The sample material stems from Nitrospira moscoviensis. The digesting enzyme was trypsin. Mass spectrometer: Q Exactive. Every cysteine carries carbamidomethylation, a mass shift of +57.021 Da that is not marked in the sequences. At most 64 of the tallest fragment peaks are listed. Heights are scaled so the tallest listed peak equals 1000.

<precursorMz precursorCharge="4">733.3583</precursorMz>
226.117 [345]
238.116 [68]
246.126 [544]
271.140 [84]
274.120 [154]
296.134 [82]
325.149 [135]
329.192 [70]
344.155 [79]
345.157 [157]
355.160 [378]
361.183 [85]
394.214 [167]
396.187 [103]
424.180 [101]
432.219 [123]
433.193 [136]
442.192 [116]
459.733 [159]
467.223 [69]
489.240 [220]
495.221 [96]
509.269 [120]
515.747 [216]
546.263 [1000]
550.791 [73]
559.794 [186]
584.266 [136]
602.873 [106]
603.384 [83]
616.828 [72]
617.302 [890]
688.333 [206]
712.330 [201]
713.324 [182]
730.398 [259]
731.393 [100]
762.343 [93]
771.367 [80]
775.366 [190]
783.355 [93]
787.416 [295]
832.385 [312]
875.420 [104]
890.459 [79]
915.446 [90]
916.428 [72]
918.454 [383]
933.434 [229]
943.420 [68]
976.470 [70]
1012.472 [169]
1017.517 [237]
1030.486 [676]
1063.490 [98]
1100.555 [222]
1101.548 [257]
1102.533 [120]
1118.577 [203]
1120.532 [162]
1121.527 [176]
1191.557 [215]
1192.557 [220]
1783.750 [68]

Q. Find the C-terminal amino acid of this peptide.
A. Arginine [R].

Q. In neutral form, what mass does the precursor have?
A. Evaluating 4 × (m/z − 1.00728) gives 2929.404 Da.

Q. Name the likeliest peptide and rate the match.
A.
1. SAHHLALGMVTPQESAAQAPTGSAAGGAADR: 99%

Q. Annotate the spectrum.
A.
| m/z | ion |
|---|---|
| 361.183 | y3 |
| 432.219 | y4 |
| 489.240 | y5 |
| 546.263 | y6 |
| 617.302 | y7 |
| 688.333 | y8 |
| 775.366 | y9 |
| 832.385 | y10 |
| 933.434 | y11 |
| 467.223 | y11++ |
| 1030.486 | y12 |
| 515.747 | y12++ |
| 296.134 | b3 |
| 433.193 | b4 |
| 730.398 | b7 |
| 787.416 | b8 |
| 394.214 | b8++ |
| 918.454 | b9 |
| 459.733 | b9++ |
| 1017.517 | b10 |
| 509.269 | b10++ |
| 1118.577 | b11 |
| 559.794 | b11++ |
| 915.446 | b18++ |
| 344.155 | y3-NH3 |
| 1012.472 | y12-H2O |
| 1063.490 | y23-H2O++ |
| 1100.555 | b11-H2O |
| 550.791 | b11-H2O++ |
| 771.367 | b15-H2O++ |
| 890.459 | a9 |
| 226.117 | internal PQ |
| 271.140 | internal AAQ |
| 355.160 | internal PQE |
| 442.192 | internal PQES |
| 584.266 | internal PQESAA |
Looks chimeric with: CLAGSTICCIGPR (2+, m/z 732.84): b2 274.120, y3 329.192, b3 345.157, y7 875.420, y8 976.470, y11 1191.557